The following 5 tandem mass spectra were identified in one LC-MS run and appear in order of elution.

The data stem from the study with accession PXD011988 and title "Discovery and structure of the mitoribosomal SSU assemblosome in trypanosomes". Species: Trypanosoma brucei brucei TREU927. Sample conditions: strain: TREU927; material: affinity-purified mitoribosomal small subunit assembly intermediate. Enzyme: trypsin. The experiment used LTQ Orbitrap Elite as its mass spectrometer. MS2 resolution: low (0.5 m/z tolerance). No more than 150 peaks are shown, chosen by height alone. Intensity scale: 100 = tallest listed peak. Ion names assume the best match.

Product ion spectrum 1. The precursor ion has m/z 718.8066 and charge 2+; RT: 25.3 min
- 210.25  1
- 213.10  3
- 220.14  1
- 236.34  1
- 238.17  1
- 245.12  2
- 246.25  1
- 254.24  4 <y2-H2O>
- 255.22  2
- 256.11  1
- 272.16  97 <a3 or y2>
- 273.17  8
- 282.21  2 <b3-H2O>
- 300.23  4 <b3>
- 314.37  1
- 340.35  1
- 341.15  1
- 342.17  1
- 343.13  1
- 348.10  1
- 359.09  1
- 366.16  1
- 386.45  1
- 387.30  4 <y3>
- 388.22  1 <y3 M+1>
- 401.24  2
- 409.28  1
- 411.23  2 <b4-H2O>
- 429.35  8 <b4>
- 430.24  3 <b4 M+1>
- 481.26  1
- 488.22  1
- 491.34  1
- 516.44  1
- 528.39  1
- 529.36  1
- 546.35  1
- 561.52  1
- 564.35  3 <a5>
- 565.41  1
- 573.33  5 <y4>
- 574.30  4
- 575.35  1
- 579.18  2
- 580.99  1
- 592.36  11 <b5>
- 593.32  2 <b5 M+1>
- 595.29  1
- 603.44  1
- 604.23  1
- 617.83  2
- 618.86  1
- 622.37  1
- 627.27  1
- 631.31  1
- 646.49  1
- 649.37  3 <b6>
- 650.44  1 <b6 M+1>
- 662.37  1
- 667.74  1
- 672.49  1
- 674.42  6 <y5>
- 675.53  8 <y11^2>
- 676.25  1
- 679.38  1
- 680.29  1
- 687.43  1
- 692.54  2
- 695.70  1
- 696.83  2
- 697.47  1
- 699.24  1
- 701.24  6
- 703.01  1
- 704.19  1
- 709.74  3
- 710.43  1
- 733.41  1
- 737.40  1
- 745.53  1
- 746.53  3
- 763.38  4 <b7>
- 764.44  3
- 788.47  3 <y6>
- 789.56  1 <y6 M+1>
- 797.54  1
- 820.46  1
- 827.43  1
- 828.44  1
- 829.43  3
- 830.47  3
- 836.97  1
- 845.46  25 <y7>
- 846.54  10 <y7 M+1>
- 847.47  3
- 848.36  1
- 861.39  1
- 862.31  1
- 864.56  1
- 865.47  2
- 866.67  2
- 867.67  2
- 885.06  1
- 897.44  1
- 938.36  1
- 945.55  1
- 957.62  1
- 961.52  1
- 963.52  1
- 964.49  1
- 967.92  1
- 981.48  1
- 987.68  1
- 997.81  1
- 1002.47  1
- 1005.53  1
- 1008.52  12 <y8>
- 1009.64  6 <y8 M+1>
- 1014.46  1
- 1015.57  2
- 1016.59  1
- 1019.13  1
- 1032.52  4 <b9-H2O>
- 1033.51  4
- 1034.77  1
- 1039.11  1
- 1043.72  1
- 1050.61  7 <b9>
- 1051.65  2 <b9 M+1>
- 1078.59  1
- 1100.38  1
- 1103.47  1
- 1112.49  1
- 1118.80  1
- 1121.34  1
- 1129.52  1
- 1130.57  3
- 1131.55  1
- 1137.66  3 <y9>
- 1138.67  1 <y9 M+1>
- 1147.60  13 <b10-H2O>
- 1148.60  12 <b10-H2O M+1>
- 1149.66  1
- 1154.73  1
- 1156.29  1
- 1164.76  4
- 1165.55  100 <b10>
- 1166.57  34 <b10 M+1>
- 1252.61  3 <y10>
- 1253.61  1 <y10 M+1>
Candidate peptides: {"SPDEYGNTWDPR": "near certain, 99%"}
Mods: none; Precursor error: -1.2 ppm; Protein's organism: Trypanosoma brucei; Residues whose order the peaks leave open: P11-R12

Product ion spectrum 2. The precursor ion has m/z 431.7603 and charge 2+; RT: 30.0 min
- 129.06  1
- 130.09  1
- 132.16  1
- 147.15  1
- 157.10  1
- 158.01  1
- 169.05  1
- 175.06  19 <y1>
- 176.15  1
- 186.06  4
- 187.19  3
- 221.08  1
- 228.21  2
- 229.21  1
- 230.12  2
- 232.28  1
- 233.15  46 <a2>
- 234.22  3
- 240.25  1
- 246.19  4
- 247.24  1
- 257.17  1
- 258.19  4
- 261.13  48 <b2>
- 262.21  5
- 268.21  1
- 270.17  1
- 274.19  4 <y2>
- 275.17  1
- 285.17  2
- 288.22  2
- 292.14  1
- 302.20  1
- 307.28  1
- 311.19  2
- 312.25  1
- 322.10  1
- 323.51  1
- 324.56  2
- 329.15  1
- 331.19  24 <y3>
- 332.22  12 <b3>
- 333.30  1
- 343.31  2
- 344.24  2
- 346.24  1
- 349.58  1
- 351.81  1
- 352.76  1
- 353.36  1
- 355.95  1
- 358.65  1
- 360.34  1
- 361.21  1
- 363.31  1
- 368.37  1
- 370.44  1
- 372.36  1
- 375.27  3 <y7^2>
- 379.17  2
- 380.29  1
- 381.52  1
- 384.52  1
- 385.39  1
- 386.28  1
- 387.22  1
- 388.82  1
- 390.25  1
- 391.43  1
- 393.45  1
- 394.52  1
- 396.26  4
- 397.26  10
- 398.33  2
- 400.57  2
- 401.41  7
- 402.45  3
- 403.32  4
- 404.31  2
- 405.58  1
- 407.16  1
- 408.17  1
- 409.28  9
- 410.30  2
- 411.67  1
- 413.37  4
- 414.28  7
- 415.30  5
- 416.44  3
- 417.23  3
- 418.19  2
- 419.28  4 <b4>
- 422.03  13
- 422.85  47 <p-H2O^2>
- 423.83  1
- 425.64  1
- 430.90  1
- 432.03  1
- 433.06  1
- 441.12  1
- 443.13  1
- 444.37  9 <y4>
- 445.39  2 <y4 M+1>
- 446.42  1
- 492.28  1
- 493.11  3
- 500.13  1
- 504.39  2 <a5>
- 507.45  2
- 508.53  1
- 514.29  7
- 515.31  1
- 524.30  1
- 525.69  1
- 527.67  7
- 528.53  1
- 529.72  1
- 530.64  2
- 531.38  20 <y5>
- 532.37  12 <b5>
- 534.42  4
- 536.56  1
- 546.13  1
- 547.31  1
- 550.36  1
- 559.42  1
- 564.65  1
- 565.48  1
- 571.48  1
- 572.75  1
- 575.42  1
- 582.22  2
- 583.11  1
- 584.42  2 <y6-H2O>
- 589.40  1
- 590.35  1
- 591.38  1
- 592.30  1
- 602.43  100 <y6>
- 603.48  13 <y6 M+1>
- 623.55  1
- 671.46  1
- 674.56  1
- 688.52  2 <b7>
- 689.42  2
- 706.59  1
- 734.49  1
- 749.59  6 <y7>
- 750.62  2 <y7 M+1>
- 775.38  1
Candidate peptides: {"LFASLGVR": "near certain, 99%"}
Mods: none; Precursor error: -1.4 ppm; Protein's organism: Trypanosoma brucei; Residues whose order the peaks leave open: none

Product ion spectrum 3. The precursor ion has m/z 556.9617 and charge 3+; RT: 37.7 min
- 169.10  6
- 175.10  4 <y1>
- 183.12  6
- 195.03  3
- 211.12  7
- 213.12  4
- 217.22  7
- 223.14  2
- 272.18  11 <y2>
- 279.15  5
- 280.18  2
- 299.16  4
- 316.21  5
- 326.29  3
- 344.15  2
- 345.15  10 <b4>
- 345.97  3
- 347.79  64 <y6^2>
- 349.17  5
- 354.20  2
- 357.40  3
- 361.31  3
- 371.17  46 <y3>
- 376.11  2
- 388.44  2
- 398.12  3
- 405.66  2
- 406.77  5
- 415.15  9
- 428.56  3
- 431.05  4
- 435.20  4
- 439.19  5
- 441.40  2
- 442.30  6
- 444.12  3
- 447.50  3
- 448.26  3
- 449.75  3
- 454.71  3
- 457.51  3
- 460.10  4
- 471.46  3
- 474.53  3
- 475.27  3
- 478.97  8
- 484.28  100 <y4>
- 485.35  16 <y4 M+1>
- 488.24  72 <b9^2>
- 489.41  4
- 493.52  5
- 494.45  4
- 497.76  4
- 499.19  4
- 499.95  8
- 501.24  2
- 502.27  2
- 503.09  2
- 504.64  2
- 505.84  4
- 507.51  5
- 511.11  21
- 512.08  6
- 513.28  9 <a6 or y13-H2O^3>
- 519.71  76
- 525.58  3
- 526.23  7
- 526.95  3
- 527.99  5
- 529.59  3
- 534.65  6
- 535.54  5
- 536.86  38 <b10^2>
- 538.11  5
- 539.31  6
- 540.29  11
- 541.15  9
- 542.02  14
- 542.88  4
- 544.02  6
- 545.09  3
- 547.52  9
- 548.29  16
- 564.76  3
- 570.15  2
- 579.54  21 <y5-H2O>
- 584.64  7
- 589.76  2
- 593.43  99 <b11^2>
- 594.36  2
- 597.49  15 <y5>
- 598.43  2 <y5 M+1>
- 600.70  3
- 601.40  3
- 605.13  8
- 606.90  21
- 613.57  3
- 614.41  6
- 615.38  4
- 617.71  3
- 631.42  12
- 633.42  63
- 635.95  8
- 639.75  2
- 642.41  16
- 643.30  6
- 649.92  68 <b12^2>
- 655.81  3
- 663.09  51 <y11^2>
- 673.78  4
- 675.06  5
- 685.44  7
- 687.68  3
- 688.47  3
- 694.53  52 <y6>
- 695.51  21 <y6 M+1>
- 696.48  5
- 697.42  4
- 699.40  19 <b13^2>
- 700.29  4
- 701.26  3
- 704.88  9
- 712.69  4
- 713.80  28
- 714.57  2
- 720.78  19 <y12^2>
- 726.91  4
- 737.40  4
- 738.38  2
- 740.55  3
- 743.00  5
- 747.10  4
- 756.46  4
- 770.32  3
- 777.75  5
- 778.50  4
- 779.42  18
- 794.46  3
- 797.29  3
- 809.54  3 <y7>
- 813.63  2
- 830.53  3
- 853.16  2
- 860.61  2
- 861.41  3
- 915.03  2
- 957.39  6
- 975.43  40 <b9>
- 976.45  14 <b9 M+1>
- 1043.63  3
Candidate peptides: {"GGDDPVRYDPLLVPR": "near certain, 99%"}
Mods: none; Precursor error: +0.1 ppm; Protein's organism: Trypanosoma brucei; Residues whose order the peaks leave open: G1-D3, P5-Y8

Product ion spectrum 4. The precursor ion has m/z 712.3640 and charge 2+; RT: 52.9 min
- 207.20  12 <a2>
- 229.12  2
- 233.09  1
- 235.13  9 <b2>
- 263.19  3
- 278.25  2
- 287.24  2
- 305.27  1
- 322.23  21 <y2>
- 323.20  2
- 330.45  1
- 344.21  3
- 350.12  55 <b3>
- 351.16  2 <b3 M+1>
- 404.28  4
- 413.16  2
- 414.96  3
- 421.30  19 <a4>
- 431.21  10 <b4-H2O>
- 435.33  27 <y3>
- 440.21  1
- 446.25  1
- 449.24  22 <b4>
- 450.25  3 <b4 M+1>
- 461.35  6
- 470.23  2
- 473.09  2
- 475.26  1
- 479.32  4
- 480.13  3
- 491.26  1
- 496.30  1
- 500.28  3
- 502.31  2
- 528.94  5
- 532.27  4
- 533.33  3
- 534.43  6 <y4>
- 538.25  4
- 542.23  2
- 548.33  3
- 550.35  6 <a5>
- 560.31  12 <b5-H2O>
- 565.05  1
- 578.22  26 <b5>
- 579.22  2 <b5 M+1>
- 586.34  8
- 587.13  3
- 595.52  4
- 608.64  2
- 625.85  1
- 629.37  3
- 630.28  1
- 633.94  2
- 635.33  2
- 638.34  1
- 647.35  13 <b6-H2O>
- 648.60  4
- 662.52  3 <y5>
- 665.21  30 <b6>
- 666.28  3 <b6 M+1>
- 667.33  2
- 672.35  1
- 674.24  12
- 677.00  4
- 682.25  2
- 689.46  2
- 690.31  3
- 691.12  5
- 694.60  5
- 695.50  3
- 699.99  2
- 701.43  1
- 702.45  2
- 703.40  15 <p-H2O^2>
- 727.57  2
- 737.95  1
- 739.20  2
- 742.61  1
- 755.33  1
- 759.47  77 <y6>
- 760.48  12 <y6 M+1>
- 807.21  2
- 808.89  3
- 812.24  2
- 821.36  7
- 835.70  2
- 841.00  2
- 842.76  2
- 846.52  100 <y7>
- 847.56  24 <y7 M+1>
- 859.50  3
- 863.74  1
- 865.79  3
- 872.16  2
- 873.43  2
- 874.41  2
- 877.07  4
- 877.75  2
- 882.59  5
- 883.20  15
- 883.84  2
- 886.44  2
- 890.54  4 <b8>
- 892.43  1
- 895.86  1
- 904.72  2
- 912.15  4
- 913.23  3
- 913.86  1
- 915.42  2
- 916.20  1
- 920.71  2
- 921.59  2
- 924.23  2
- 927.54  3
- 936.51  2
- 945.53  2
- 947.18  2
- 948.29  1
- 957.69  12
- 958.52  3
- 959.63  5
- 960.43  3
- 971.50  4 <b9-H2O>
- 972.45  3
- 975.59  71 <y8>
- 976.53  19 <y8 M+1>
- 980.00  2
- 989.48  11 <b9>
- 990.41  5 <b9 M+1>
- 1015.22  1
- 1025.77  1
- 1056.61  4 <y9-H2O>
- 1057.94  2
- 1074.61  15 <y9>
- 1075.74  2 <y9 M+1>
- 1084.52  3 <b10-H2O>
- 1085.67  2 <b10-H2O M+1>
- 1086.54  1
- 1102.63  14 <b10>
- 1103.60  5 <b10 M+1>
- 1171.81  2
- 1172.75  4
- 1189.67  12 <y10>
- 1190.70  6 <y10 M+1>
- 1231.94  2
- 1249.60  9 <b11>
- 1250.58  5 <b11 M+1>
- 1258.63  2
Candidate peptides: {"SFDVESPQVLFR": "near certain, 99%"}
Mods: none; Precursor error: -0.6 ppm; Protein's organism: Trypanosoma brucei; Residues whose order the peaks leave open: S1-F2

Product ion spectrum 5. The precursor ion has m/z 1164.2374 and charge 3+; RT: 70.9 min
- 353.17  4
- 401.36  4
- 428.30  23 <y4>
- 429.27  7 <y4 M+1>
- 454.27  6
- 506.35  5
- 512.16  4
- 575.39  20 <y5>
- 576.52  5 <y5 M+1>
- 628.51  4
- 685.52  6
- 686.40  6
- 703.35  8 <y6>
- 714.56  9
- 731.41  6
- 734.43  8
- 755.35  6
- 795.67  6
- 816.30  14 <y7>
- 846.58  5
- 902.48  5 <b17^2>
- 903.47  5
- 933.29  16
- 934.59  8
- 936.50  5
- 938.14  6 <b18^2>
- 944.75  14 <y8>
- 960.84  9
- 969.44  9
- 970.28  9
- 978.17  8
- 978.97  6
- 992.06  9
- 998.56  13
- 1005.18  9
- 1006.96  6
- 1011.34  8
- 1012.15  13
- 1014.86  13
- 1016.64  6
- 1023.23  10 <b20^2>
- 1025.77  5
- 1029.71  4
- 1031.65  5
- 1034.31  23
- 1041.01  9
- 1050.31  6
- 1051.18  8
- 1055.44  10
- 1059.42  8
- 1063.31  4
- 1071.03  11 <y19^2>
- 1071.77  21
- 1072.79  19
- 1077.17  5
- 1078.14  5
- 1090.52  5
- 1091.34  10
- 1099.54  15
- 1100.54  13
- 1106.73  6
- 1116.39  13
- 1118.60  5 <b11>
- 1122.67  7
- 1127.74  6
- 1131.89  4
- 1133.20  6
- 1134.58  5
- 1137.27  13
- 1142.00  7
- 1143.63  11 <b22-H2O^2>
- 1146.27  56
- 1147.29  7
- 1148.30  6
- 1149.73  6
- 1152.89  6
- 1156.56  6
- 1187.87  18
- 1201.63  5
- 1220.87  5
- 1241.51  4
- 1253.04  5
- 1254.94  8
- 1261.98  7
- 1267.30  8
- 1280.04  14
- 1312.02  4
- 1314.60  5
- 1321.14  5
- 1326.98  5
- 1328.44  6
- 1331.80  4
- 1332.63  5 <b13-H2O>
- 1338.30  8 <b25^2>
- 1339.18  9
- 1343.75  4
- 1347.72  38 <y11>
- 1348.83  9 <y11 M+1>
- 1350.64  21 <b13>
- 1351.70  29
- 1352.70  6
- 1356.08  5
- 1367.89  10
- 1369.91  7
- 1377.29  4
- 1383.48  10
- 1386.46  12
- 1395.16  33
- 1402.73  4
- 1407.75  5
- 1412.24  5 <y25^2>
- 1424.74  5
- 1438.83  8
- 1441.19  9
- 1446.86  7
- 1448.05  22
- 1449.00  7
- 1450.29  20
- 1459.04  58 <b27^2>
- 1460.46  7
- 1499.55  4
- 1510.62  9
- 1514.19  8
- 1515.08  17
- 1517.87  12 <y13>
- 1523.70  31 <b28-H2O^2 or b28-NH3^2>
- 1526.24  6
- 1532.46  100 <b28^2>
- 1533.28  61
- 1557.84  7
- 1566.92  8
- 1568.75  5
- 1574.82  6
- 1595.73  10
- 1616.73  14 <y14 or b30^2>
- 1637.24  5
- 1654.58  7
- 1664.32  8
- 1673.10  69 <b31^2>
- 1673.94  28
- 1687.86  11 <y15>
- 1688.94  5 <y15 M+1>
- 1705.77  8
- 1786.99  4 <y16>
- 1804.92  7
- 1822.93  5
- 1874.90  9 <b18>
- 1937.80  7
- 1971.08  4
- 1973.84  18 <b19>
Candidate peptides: {"HSGLDASFTTTTMPQEVAVAVC[Carbamidomethyl]DQQIQFPAIK": "very likely, 90%"}
Mods: carbamidomethylation on C22; Precursor error: -0.1 ppm; Protein's organism: Trypanosoma brucei; Residues whose order the peaks leave open: H1-S7, F8-T11, T12-M13, P14-E16, C22-Q24, P29-I31